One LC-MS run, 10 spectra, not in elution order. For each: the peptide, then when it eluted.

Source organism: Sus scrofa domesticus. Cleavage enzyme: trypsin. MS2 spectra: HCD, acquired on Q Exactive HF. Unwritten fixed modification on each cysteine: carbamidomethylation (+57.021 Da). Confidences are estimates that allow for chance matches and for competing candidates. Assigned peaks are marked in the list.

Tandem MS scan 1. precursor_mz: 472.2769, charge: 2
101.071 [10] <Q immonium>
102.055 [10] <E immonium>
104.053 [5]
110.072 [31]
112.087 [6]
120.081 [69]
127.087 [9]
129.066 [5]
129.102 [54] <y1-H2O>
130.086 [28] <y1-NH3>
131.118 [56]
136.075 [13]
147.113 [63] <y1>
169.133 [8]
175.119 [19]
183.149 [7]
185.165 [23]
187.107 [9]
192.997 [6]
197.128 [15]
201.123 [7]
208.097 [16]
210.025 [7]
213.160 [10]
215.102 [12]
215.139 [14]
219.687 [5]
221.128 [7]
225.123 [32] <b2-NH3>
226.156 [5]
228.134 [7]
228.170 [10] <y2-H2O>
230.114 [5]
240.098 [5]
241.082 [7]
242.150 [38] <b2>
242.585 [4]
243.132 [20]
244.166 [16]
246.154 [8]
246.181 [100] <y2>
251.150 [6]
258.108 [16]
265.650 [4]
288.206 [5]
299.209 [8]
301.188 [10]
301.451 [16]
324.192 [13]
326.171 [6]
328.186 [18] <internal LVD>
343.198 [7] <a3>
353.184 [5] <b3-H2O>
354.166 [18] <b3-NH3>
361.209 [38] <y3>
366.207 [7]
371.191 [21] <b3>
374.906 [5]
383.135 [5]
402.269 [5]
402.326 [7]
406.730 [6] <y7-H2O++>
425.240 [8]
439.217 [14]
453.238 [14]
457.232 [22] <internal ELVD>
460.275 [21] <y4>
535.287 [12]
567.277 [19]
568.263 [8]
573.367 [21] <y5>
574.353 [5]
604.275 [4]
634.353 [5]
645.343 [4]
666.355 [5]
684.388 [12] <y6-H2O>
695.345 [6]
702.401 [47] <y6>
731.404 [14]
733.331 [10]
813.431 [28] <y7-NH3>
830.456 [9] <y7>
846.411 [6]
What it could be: {"LQELVDVK": "99%"}
tR = 69.1 min

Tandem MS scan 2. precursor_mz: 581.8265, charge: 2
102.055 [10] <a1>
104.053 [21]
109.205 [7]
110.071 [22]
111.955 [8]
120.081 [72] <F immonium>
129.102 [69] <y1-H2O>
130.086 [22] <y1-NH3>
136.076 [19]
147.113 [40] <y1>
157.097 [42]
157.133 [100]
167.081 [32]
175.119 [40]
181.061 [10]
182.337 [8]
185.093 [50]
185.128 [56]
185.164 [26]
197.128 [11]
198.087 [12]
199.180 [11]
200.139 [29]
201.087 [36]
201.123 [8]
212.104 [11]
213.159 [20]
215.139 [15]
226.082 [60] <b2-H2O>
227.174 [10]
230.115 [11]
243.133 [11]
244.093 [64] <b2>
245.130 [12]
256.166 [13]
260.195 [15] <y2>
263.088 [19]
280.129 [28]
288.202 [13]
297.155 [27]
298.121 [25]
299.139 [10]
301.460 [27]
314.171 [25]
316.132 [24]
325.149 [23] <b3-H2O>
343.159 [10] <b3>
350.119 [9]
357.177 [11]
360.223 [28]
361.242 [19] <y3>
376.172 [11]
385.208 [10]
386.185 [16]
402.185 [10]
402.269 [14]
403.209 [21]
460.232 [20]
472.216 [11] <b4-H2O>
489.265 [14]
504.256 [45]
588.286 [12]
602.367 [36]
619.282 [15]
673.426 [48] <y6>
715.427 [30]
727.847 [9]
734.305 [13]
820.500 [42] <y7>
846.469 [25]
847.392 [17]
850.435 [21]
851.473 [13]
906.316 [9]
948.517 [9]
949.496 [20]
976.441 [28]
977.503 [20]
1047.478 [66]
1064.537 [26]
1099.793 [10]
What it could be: {"ENVFAIQTLK": "99%"}
tR = 96.0 min

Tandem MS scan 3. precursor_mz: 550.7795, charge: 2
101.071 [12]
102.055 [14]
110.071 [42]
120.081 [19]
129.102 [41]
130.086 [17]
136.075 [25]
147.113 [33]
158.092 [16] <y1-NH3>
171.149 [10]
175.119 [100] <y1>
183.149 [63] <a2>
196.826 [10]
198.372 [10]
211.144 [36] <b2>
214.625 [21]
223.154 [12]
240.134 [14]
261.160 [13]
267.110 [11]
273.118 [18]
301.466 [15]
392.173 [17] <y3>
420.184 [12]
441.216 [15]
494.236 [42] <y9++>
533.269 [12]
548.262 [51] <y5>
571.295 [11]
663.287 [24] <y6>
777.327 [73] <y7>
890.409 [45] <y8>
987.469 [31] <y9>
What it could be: {"IPLNDGVGCR": "99%"}
tR = 58.7 min

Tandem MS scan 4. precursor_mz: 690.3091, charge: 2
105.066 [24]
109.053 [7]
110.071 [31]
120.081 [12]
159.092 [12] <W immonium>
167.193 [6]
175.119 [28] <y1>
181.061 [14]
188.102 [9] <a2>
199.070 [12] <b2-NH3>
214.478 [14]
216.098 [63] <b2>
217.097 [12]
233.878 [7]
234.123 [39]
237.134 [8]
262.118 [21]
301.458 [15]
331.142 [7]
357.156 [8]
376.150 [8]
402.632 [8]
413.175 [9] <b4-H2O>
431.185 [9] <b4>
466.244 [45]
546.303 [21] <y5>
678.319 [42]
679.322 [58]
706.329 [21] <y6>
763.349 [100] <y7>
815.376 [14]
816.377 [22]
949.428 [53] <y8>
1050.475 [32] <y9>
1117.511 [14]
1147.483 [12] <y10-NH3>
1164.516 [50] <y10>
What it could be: {"SQNTWGCGNSLR": "99%"}
tR = 57.8 min

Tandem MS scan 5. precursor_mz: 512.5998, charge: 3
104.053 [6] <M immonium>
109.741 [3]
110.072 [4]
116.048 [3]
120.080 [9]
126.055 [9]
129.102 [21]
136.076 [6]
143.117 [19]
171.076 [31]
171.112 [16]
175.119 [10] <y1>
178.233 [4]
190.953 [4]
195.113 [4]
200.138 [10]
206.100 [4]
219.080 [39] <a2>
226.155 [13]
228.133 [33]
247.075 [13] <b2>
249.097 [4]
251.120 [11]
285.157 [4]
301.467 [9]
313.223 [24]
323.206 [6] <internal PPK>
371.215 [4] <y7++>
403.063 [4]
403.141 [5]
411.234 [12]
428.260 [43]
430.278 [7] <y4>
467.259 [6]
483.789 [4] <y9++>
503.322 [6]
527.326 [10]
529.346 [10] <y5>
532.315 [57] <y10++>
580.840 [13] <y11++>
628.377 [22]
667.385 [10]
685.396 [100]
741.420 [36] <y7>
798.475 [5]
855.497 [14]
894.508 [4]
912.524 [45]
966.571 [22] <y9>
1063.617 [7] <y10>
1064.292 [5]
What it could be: {"DMEPPPKPDVALAR": "99%"}
tR = 72.9 min

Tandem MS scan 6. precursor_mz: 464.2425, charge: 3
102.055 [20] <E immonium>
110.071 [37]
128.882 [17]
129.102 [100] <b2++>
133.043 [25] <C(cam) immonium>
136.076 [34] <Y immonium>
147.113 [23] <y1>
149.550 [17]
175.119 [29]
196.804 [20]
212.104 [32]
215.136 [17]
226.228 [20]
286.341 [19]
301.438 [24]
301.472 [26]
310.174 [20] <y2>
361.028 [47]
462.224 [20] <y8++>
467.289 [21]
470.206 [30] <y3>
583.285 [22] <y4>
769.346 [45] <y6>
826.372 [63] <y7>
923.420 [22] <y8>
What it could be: {"KKPNPGGELCYK": "99%"}
tR = 31.9 min

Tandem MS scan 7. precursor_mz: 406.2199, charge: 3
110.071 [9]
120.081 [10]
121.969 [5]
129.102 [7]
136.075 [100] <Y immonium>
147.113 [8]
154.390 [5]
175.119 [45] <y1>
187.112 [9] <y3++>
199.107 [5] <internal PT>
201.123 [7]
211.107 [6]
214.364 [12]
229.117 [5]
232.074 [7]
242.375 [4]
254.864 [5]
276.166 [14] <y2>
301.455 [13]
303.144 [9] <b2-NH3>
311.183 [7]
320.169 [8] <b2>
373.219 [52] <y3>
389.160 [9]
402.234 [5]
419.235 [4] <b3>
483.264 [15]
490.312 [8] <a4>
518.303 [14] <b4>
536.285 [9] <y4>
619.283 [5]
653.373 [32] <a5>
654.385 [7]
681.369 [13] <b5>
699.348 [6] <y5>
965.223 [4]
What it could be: {"YRVVYYPTR": "99%"}
tR = 60.8 min

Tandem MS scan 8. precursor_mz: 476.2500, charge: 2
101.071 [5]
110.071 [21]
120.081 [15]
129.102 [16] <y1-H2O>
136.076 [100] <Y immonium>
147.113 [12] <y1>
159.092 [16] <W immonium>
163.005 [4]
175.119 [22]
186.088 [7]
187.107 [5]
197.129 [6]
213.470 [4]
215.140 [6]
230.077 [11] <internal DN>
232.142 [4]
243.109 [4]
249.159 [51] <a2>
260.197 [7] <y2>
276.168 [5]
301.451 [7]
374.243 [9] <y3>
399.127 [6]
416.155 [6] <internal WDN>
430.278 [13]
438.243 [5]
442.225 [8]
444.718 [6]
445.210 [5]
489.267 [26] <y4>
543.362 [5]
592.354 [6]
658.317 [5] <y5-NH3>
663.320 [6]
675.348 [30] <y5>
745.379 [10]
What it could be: {"YLWDNIK": "98%"}
tR = 89.4 min

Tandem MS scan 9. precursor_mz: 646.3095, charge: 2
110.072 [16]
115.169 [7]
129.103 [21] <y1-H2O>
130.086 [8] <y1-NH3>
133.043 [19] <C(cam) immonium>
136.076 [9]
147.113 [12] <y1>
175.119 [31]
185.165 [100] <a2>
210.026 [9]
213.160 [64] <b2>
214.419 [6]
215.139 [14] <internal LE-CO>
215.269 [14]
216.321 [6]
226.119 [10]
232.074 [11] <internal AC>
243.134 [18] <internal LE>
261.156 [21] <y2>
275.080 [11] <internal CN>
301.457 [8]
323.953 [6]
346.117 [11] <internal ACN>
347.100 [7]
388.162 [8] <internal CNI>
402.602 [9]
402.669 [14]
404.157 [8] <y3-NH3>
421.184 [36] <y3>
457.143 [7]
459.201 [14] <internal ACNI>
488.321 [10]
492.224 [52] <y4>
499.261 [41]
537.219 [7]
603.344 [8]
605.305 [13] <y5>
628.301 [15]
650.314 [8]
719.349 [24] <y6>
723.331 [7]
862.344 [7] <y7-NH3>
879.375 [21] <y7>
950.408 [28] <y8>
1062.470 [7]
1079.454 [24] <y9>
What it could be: {"VLEACNIACNK": "99%"}
tR = 58.7 min

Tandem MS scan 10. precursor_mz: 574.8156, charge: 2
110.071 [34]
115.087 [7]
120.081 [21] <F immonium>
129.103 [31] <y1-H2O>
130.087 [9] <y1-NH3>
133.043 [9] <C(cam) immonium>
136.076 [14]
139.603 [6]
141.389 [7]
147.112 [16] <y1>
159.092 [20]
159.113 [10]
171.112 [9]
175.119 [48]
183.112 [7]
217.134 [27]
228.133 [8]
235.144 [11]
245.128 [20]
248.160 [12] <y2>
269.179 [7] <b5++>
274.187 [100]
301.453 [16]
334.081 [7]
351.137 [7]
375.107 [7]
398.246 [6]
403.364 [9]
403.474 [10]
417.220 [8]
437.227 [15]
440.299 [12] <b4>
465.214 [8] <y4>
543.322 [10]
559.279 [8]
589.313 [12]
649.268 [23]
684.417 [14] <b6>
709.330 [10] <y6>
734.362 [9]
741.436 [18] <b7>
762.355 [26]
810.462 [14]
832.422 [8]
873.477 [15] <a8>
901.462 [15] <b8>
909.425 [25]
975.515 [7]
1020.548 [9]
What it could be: {"LRGLPFGCTK": "99%"}
tR = 66.9 min